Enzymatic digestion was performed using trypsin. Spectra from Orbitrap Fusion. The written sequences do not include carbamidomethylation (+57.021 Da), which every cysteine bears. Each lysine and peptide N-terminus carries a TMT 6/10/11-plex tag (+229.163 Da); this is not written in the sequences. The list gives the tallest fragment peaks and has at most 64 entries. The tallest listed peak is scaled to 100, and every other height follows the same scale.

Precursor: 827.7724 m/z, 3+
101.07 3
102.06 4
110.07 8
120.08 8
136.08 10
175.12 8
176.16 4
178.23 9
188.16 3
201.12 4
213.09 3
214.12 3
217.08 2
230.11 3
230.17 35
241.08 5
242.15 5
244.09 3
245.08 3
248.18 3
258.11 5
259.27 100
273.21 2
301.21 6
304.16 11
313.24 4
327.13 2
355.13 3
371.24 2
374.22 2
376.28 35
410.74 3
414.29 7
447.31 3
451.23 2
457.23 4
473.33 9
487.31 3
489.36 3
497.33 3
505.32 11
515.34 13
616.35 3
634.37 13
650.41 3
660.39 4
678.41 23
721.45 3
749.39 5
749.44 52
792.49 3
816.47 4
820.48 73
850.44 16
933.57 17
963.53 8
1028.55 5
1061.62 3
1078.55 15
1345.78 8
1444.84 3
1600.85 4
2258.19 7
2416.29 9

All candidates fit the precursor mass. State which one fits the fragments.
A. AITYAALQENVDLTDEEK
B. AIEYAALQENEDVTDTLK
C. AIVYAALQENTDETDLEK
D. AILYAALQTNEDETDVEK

Option A.

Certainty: 99%
Ion assignments: [(376.28, "y(1)"), (505.32, "y(2)"), (634.37, "y(3)"), (749.39, "y(4)"), (850.44, "y(5)"), (963.53, "y(6)"), (1078.55, "y(7)"), (301.21, "b(1)"), (414.29, "b(2)"), (515.34, "b(3)"), (678.41, "b(4)"), (749.44, "b(5)"), (820.48, "b(6)"), (933.57, "b(7)"), (1061.62, "b(8)"), (487.31, "y(2)-H2O"), (616.35, "y(3)-H2O"), (497.33, "b(3)-H2O"), (660.39, "b(4)-H2O"), (273.21, "a(1)"), (650.41, "a(4)"), (721.45, "a(5)"), (792.49, "a(6)"), (214.12, "int(NV)"), (217.08, "int(TD)"), (230.11, "int(QE-CO)"), (242.15, "int(LQ)"), (244.09, "int(EN)"), (245.08, "int(DE)"), (258.11, "int(QE)"), (101.07, "imm. Q"), (102.06, "imm. E"), (136.08, "imm. Y"), (230.17, "cleaved tag")]